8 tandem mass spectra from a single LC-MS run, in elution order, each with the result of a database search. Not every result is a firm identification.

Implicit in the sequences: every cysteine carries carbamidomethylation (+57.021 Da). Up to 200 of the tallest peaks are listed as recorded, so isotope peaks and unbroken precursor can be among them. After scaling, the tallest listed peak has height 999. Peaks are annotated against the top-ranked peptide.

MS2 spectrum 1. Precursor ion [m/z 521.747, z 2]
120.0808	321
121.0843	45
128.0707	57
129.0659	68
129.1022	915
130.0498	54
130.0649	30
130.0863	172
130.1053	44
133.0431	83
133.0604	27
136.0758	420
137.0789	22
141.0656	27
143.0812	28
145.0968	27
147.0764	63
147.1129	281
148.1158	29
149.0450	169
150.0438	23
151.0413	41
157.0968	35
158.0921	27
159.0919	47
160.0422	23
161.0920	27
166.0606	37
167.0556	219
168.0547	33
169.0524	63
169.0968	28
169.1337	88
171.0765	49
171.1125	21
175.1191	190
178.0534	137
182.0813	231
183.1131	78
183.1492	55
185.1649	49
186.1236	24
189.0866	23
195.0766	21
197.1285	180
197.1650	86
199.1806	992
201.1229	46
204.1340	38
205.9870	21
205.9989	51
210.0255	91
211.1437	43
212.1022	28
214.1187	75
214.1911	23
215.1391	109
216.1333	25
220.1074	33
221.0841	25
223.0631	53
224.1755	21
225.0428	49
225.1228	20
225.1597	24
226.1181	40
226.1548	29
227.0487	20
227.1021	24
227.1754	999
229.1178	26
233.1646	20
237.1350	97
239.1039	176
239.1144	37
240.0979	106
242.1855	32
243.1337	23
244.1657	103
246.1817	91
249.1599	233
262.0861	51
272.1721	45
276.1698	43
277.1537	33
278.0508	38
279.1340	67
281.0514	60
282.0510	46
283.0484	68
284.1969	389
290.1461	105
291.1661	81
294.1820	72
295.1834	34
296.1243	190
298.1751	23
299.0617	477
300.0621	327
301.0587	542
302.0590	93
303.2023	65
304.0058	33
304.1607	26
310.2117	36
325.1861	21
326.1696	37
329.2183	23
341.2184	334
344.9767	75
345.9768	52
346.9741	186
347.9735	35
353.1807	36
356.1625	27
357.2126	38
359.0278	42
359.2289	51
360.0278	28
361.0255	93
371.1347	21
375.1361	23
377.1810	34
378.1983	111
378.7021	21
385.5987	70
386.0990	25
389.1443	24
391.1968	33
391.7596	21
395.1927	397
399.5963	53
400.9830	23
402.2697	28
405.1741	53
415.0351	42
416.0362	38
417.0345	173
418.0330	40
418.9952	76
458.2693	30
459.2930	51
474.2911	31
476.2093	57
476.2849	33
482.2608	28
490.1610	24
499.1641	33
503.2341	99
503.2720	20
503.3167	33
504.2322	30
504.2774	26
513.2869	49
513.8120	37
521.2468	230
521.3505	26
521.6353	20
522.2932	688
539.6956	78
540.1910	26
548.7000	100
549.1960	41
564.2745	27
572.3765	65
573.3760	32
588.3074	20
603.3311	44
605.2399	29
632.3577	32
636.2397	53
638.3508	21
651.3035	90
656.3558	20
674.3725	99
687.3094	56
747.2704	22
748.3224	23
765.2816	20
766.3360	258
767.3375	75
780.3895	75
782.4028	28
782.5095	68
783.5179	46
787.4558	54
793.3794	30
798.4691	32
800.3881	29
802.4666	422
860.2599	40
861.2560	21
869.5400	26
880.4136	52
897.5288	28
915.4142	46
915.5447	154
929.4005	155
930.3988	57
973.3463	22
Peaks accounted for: 129.1022 = y1-H2O | 136.0758 = imm(Y) | 147.1129 = y1 | 766.3360 = y7 | 249.1599 = a2 | 130.0863 = y1-NH3 | 929.4005 = y8 | 378.1983 = y4 | 651.3035 = y6 | 291.1661 = y3 | 767.3375 = y7+i | 930.3988 = y8+i | 159.0919 = imm(W) | 204.1340 = y2 | 277.1537 = b2 | 148.1158 = y1+i | 564.2745 = y5 | 186.1236 = y2-H2O | 748.3224 = y7-H2O | 137.0789 = imm(Y)+i
Proposed peptides:
#1 IYDSWSSGK: 90%
Modifications: none | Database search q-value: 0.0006 | Cleavage: one end was not made by the enzyme | Order taken from the database: none

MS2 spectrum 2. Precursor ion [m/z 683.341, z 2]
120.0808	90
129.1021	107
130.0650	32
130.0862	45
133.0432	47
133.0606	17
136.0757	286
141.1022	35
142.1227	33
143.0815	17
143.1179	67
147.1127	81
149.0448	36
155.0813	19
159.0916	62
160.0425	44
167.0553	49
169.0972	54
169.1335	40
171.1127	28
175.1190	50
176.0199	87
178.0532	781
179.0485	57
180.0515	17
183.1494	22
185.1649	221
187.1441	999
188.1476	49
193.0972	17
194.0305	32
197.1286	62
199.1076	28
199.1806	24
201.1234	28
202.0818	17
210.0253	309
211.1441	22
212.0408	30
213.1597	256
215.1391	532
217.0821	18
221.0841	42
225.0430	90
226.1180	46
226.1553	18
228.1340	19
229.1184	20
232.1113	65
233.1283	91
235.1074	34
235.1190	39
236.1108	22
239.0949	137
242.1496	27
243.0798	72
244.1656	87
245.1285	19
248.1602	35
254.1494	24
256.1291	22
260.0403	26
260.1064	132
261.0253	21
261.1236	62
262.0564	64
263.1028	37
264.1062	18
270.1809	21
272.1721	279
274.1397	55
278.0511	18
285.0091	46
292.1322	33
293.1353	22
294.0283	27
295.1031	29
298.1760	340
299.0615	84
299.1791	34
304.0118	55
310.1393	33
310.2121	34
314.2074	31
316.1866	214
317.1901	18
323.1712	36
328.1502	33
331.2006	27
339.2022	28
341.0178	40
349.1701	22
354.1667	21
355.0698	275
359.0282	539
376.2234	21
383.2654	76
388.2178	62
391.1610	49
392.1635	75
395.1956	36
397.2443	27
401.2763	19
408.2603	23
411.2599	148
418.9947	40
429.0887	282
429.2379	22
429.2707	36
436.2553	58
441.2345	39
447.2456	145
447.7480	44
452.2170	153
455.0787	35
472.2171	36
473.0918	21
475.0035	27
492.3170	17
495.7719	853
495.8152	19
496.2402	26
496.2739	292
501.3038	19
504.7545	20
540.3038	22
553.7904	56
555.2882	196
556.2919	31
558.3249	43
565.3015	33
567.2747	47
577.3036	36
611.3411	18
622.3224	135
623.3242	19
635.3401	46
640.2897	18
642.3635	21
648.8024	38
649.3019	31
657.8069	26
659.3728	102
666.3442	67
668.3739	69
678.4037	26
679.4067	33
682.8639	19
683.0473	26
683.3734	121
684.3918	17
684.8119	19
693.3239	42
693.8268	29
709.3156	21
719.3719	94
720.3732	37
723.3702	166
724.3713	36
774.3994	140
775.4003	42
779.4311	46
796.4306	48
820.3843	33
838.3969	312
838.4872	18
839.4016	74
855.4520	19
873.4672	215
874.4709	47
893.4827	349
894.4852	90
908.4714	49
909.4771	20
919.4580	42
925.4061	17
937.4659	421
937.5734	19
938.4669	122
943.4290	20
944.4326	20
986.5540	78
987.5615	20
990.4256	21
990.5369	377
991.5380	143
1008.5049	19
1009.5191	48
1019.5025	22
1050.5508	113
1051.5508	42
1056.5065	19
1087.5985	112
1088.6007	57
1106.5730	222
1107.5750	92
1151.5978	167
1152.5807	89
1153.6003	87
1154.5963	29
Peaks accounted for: 1106.5730 = y10 | 260.1064 = b2 | 129.1021 = y1-H2O | 1107.5750 = y10+i | 120.0808 = imm(F) | 147.1127 = y1 | 666.3442 = y6 | 232.1113 = a2 | 553.7904 = y10^2 | 908.4714 = y8 | 1009.5191 = y9 | 567.2747 = y5 | 133.0432 = imm(C(cam)) | 779.4311 = y7 | 130.0862 = y1-NH3 | 496.2402 = y4 | 349.1701 = y3 | 909.4771 = y8+i
Proposed peptides:
#1 VCPTEIVAFSDK: 90%
Modifications: only the fixed ones | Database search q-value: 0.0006 | Cleavage: one end was not made by the enzyme | Order taken from the database: V1-C2, S10-D11

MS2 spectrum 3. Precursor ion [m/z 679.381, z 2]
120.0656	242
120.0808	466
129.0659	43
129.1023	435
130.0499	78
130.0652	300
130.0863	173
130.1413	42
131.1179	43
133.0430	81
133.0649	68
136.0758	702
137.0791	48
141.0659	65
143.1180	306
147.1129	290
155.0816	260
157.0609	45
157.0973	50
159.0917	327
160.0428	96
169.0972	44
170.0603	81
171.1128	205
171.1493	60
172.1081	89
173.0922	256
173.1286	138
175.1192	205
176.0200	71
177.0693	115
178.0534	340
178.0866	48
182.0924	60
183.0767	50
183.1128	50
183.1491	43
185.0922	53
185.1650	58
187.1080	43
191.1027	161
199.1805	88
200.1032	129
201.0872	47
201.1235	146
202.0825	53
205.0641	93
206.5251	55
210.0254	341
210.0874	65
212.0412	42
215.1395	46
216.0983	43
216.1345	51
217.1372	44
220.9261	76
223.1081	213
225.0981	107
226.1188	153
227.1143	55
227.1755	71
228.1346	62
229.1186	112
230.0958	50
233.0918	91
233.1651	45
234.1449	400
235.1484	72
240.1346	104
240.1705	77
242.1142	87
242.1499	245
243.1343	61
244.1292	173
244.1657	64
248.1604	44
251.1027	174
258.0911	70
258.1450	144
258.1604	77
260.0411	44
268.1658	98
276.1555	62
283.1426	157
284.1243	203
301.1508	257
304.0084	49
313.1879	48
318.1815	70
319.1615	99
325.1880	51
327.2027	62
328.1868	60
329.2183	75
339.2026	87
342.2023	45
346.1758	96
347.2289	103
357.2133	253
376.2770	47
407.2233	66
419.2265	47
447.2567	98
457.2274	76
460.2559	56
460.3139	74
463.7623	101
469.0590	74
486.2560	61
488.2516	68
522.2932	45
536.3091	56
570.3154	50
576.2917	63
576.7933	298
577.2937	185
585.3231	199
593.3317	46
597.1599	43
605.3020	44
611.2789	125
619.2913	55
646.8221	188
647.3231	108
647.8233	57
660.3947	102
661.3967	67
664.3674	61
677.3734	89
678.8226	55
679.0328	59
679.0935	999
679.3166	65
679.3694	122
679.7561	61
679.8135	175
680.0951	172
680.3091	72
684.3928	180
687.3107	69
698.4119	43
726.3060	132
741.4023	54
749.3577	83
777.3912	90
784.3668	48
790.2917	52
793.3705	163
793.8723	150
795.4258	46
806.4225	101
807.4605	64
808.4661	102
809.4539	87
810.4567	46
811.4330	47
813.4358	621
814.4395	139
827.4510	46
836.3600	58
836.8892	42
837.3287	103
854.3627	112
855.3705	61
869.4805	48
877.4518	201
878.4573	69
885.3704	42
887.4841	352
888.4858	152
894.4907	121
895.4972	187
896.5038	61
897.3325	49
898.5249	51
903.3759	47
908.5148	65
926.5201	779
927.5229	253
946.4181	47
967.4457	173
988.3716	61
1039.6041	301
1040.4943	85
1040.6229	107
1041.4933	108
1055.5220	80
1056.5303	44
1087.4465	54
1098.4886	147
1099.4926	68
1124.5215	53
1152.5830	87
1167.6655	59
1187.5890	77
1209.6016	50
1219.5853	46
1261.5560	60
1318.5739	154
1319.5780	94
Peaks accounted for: 926.5201 = b8 | 813.4358 = b7 | 1039.6041 = b9 | 301.1508 = y3-H2O | 173.0922 = y2-H2O | 357.2133 = b3 | 927.5229 = b8+i | 120.0656 = y1 | 585.3231 = b5 | 684.3928 = b6 | 191.1027 = y2 | 258.1450 = b2 | 814.4395 = b7+i | 240.1346 = b2-H2O | 463.7623 = b8^2 | 319.1615 = y3 | 339.2026 = b3-H2O | 457.2274 = internal EVEV | 329.2183 = a3 | 407.2233 = b7^2 | 908.5148 = b8-H2O | 486.2560 = b4 | 328.1868 = internal VEV | 1167.6655 = b10 | 898.5249 = a8 | 313.1879 = internal IQA | 795.4258 = b7-H2O | 342.2023 = internal VEI
Proposed peptides:
#1 KEVEVVEIIQAT: 99%
Modifications: none | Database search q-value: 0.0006 | Cleavage: one end was not made by the enzyme | Order taken from the database: K1-E2

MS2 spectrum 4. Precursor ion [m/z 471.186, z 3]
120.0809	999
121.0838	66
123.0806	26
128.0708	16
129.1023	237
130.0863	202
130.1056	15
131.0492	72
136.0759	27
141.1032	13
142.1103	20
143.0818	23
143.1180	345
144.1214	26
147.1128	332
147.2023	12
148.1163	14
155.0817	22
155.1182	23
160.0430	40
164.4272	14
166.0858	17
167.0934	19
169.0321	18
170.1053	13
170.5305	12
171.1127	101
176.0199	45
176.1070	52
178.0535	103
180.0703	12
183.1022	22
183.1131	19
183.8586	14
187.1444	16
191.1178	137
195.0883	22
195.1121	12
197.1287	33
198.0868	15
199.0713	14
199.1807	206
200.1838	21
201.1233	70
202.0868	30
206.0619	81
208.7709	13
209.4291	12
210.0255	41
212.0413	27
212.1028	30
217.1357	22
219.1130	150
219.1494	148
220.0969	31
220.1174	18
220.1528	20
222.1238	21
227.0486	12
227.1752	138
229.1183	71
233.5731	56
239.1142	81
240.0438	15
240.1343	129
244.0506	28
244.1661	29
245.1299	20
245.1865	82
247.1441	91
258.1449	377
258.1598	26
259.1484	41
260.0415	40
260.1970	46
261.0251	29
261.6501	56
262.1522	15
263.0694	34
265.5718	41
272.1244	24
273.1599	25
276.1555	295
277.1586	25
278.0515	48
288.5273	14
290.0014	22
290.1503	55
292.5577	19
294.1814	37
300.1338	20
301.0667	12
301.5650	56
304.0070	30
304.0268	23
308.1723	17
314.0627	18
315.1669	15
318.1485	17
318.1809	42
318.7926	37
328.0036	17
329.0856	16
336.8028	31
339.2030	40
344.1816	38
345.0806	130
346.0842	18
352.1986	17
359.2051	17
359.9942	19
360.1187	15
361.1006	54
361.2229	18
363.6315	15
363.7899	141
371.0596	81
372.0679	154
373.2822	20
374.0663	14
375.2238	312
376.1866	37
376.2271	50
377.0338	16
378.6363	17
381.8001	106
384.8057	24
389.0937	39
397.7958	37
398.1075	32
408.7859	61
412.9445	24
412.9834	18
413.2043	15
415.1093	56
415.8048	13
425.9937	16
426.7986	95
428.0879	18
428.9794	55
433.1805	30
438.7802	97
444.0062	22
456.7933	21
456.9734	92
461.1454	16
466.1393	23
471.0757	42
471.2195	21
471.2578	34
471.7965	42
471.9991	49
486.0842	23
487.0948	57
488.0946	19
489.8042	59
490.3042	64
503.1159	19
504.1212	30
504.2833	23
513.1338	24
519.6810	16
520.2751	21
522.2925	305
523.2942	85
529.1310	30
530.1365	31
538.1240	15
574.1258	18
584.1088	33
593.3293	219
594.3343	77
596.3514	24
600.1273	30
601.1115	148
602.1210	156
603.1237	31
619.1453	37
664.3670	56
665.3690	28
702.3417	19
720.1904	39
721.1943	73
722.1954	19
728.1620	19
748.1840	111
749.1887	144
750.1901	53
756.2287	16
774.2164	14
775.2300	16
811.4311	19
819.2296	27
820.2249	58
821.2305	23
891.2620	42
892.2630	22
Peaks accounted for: 120.0809 = imm(F) | 258.1449 = y2-H2O | 143.1180 = a2 | 147.1128 = y1 | 375.2238 = y3 | 522.2925 = y4 | 276.1555 = y2 | 129.1023 = y1-H2O | 593.3293 = y5 | 130.0863 = y1-NH3 | 219.1130 = internal FA | 601.1115 = b5 | 219.1494 = internal FV-CO | 191.1178 = internal FA-CO | 748.1840 = b6 | 171.1127 = b2 | 247.1441 = internal FV | 523.2942 = y4+i | 594.3343 = y5+i | 229.1183 = internal VE | 201.1233 = internal VE-CO | 121.0838 = imm(F)+i | 664.3670 = y6 | 261.6501 = y4^2 | 290.1503 = a3 | 376.2271 = y3+i | 318.1809 = internal AFV | 259.1484 = y2-H2O+i | 720.1904 = a6 | 376.1866 = internal FVE | 263.0694 = internal M(ox)D | 665.3690 = y6+i | 144.1214 = a2+i | 277.1586 = y2+i | 143.0818 = internal AA | 504.2833 = y4-H2O | 220.1528 = internal FV-CO+i | 811.4311 = y7 | 220.1174 = internal FA+i | 318.1485 = b3 | 262.1522 = y4^2+i | 130.1056 = y1-H2O+i | 148.1163 = y1+i
Proposed peptides:
#1 AVM(ox)DDFAAFVEK with an iron(III) ion in place of three protons (+52.911 Da); the site is not settled: 90%

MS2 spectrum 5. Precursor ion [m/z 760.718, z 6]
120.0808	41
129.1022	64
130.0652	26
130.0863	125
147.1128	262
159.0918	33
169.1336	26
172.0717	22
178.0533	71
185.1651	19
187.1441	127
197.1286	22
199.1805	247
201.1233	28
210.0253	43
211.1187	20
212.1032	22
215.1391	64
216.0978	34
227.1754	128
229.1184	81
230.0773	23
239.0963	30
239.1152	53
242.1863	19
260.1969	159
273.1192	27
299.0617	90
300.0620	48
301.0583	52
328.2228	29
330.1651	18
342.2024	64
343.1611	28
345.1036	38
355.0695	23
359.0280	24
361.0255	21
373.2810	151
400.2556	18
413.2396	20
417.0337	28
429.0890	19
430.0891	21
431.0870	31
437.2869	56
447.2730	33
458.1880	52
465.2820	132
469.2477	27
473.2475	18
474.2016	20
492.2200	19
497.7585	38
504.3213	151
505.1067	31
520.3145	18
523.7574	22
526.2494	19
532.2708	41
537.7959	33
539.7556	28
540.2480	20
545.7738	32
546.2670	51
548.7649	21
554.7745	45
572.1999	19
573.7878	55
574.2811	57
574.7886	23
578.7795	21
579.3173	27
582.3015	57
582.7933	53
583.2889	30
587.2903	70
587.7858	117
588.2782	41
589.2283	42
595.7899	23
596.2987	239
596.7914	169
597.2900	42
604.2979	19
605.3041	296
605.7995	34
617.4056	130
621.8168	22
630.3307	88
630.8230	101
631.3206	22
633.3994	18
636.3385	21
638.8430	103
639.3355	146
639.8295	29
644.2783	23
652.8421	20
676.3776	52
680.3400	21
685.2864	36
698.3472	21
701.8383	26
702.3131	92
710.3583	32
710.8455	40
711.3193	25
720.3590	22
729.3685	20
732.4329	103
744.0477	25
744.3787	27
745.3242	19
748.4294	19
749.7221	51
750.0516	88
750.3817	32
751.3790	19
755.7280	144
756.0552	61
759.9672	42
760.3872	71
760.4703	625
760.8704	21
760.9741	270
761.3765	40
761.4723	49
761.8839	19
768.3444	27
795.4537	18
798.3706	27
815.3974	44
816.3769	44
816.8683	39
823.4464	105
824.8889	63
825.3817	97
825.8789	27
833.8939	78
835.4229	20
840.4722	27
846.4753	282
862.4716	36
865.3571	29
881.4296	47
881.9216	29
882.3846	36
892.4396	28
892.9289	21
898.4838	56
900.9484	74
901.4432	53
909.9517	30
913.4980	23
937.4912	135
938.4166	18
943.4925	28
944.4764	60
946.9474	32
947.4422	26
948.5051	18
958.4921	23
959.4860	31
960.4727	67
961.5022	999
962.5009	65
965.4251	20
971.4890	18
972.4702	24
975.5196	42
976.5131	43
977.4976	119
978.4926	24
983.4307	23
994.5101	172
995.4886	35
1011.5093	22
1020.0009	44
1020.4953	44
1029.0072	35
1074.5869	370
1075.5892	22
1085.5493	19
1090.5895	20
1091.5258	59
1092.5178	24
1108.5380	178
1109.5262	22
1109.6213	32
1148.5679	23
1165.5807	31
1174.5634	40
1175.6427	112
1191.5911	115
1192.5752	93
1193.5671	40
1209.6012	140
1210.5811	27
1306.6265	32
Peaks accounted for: 147.1128 = y1 | 596.2987 = y9^2 | 260.1969 = y2 | 373.2810 = y3 | 187.1441 = y3^2 | 130.0863 = y1-NH3 | 587.7858 = y9-NH3^2 | 1191.5911 = y9 | 702.3131 = y11-NH3^2 | 587.2903 = y9-H2O^2 | 129.1022 = y1-H2O | 120.0808 = imm(F) | 588.2782 = b10^2 | 1174.5634 = y9-NH3 | 1306.6265 = y10 | 242.1863 = y2-H2O
Proposed peptides:
#1 ETECSRVGKQSFIITLGCNSVLIQFATPNDFCSFYNILK picked at isotope +2: 40%
#2 ETECSRVGKQSFIITLGCN(deam)SVLIQFATPNDFCSFYNILK picked at isotope +1: 15%
Either deamidation, or the instrument picked a heavier isotope.

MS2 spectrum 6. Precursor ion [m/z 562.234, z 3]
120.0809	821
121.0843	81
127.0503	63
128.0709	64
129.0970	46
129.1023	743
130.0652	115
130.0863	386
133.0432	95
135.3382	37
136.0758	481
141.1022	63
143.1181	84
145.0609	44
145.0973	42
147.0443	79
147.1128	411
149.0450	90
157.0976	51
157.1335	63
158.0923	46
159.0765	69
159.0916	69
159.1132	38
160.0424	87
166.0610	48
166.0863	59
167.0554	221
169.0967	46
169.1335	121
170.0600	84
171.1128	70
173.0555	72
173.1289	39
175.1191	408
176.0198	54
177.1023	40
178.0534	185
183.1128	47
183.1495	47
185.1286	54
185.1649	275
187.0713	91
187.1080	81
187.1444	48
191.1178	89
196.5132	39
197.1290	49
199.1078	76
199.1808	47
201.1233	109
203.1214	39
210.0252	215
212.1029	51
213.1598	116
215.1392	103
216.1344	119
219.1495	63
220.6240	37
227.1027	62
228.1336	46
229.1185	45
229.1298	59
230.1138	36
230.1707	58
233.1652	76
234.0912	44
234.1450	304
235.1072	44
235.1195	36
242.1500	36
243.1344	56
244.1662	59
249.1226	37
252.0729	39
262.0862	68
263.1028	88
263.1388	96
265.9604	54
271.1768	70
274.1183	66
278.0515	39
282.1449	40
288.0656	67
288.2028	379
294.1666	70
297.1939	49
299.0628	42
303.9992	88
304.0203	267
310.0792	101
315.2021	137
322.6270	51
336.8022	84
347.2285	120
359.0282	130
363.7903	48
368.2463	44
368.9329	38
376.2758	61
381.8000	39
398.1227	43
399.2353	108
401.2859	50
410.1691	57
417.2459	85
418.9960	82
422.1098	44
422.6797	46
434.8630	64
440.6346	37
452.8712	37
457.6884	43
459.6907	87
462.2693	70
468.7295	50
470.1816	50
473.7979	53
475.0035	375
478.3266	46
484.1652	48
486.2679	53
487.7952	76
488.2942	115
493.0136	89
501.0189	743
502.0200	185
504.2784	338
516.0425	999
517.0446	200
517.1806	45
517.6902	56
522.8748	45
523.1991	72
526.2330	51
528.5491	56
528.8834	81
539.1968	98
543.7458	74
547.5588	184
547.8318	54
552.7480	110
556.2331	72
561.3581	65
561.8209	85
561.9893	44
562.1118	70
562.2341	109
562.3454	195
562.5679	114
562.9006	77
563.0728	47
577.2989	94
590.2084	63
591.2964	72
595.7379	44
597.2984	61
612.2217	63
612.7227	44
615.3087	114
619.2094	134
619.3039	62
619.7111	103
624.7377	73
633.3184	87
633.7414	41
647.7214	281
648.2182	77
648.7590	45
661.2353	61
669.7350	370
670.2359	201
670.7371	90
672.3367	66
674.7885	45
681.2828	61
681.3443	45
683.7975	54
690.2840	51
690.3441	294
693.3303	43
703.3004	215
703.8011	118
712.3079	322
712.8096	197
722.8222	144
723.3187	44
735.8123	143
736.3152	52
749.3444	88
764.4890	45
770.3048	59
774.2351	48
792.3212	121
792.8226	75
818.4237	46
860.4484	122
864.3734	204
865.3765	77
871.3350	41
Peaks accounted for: 120.0809 = imm(F) | 129.1023 = y1-H2O | 147.1128 = y1 | 130.0863 = y1-NH3 | 712.3079 = y13^2 | 234.1450 = y2 | 703.3004 = y13-H2O^2 | 712.8096 = y13^2+i | 792.3212 = y14^2 | 347.2285 = y3 | 216.1344 = y2-H2O | 703.8011 = y13-H2O^2+i | 562.5679 = parent^3+i | 562.2341 = parent^3 | 133.0432 = imm(C(cam)) | 121.0843 = imm(F)+i | 528.8834 = y14^3+i | 562.9006 = parent^3+2i | 792.8226 = y14^2+i | 591.2964 = y5 | 556.2331 = parent-H2O^3 | 262.0862 = b2 | 528.5491 = y14^3 | 683.7975 = y12^2 | 818.4237 = y8 | 674.7885 = y12-H2O^2 | 234.0912 = a2
Proposed peptides:
#1 TCGFDFTGAVEDISK, carrying a calcium ion in place of two protons (+37.947 Da) at an undetermined site: 40%

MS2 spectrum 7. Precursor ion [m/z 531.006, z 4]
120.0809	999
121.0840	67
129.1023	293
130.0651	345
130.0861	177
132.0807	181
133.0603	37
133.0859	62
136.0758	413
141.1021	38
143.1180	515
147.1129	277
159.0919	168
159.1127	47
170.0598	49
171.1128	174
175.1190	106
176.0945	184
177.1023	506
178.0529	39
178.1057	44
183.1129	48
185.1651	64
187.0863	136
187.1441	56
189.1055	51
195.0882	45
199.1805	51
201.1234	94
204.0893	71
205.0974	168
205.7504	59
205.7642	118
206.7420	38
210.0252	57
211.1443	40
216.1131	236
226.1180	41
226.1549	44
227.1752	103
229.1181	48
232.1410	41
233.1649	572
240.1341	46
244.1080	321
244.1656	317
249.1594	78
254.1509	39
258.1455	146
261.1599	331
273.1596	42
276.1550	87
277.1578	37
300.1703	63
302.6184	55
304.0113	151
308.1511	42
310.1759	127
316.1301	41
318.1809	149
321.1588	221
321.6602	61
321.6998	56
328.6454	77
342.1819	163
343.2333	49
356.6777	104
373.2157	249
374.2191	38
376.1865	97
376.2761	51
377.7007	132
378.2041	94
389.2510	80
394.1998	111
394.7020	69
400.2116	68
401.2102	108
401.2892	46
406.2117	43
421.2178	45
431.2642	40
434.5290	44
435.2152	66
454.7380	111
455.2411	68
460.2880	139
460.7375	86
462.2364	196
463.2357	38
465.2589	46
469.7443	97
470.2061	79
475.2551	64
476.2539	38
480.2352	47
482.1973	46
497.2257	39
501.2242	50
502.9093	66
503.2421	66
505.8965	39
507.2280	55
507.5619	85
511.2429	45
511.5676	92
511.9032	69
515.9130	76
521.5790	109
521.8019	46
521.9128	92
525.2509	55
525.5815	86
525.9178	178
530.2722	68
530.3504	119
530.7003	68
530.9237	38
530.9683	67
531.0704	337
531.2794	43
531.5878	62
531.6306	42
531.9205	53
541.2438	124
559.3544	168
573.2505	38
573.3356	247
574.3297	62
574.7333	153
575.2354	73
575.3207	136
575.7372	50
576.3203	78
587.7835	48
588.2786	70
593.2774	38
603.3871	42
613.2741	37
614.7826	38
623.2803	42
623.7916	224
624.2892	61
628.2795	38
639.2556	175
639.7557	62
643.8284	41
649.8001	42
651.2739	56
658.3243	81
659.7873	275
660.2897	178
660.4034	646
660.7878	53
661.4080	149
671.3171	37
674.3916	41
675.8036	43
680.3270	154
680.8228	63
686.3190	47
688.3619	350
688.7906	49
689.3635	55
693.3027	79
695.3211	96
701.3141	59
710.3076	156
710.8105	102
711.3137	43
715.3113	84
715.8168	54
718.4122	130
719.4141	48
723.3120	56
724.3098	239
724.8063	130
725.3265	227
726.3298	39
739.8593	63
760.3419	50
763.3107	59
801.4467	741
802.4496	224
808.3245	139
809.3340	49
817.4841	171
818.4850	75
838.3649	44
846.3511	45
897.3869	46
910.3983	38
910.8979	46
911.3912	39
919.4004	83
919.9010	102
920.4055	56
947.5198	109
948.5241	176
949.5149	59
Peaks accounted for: 143.1180 = a2 | 136.0758 = imm(Y) | 129.1023 = y1-H2O | 147.1129 = y1 | 462.2364 = y3 | 130.0861 = y1-NH3 | 171.1128 = b2 | 159.0919 = imm(W) | 258.1455 = y2-H2O | 575.3207 = y4 | 919.9010 = y15^2+i | 276.1550 = y2 | 715.3113 = y11^2 | 919.4004 = y15^2 | 576.3203 = y4+i | 920.4055 = y15^2+2i | 715.8168 = y11^2+i | 910.8979 = y15-NH3^2 | 838.3649 = y13-H2O^2 | 649.8001 = y10^2 | 674.3916 = y5 | 463.2357 = y3+i | 910.3983 = y15-H2O^2 | 277.1578 = y2+i
Proposed peptides:
#1 AVIGSTYMLTQDEVLWEK plus a potassium ion in place of a proton (+37.956 Da), site not determined: 40%

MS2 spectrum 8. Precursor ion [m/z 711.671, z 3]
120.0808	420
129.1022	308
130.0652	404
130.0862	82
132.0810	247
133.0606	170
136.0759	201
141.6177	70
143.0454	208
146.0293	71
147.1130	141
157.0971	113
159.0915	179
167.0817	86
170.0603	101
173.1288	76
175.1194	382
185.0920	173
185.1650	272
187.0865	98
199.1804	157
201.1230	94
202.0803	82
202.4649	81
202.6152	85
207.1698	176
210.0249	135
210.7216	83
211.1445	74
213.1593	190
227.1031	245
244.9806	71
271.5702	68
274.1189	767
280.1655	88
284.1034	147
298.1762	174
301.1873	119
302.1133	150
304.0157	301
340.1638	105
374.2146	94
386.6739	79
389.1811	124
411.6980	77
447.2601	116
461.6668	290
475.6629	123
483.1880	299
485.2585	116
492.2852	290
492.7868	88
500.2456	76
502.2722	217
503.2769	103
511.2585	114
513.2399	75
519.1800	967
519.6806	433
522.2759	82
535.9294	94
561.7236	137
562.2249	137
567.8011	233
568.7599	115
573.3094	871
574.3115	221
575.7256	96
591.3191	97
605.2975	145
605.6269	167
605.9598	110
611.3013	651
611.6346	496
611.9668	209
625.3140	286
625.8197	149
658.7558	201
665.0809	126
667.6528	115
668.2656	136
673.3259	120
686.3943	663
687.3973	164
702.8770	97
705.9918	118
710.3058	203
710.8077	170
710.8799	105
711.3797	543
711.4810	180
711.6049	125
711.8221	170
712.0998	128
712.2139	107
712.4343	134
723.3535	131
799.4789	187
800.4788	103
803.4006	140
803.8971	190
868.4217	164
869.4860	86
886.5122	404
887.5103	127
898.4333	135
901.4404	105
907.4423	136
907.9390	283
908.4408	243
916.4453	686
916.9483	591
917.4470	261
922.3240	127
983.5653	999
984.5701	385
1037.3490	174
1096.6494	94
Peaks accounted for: 983.5653 = y9 | 573.3094 = y5 | 274.1189 = a2 | 916.4453 = y16^2 | 686.3943 = y6 | 611.3013 = y16^3 | 916.9483 = y16^2+i | 611.6346 = y16^3+i | 886.5122 = y8 | 984.5701 = y9+i | 175.1194 = y1 | 492.2852 = y9^2 | 907.9390 = y16-NH3^2 | 917.4470 = y16^2+2i | 908.4408 = y16-NH3^2+i | 574.3115 = y5+i | 502.2722 = y4 | 611.9668 = y16^3+2i | 803.8971 = y14^2+i | 799.4789 = y7 | 159.0915 = imm(W) | 1037.3490 = b8 | 298.1762 = internal IPS | 687.3973 = y6+i | 302.1133 = b2 | 284.1034 = b2-H2O | 803.4006 = y14^2 | 907.4423 = y16-H2O^2 | 922.3240 = b7 | 887.5103 = y8+i | 673.3259 = y17^3 | 705.9918 = parent-NH3^3 | 503.2769 = y4+i | 800.4788 = y7+i | 374.2146 = y3 | 1096.6494 = y10 | 492.7868 = y9^2+i | 280.1655 = internal IPS-H2O | 869.4860 = y8-NH3
Proposed peptides:
#1 DWPELQDDIPSILAQAQR and a calcium ion in place of two protons (+37.947 Da), position not fixed by the fragments: 90%

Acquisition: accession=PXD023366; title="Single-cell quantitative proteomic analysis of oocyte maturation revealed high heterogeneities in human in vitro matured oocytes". The sample was prepared from Homo sapiens. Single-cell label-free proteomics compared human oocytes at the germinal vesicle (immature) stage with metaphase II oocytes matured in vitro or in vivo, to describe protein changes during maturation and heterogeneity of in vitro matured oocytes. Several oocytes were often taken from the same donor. Sample conditions: material: oocyte (single cell); time: germinal vesicle stage; treatment: none (immature). Digestion: trypsin. Fragmentation by HCD; spectra measured on Q Exactive HF.